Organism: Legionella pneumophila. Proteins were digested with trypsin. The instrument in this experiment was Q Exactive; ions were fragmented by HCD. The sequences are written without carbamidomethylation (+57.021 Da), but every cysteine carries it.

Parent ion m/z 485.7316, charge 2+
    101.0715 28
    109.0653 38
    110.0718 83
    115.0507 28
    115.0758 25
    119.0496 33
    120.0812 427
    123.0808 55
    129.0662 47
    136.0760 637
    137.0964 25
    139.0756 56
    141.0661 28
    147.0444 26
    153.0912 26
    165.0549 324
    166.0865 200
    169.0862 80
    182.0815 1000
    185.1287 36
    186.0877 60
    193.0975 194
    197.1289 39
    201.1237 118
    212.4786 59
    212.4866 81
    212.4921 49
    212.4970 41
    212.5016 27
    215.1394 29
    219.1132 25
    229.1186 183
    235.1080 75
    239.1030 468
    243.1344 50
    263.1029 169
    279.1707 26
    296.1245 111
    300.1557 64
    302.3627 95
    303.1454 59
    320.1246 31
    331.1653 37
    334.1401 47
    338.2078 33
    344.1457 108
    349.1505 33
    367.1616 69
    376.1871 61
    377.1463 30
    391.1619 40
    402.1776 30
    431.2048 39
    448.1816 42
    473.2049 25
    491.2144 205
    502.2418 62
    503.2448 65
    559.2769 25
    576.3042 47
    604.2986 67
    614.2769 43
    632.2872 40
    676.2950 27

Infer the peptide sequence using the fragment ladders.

Precursor record: m/z 485.7316 | charge 2+ | neutral mass 969.449 Da.

We read the y series from the C-terminus, starting from water plus a proton (19.018):
y1 182.0815: +163.0637 = Y
y2 239.1030: +57.0215 = G
y3 296.1245: +57.0215 = G
y4 367.1616: +71.0371 = A
Last y ion to whole peptide (MH+): 603.29 = a gap that this step does not resolve

Take a proton (1.007) as the start and read the b series from the N-terminus:
b2 263.1029: +262.0956 = a mass that would fit D + F, or M + M
b3 376.1871: +113.0842 = L/I
b4 491.2144: +115.0273 = D
b5 604.2986: +113.0842 = L/I

Together the steps give <262.0956>LDLAGGY, with each open stretch written as its mass. Read L as L or I.

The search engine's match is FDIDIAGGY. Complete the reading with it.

The gap of 262.0956 is FD, calculated 262.095.
Calculated mass 969.444 Da; observed 969.449 Da.

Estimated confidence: 99%
Peaks accounted for: int. AG-28 101.0715; int. GG 115.0507; immonium F 120.0812; int. AG 129.0662; immonium Y 136.0760; y1 182.0815; int. IA 185.1287; int. AGG 186.0877; int. DI-28 201.1237; int. DI 229.1186; a2 235.1080; y2 239.1030; b2 263.1029; y3 296.1245; int. DIA 300.1557; int. DID 344.1457; y4-18 349.1505; y4 367.1616; b3 376.1871; b4-18 473.2049; b4 491.2144; a5 576.3042; b5 604.2986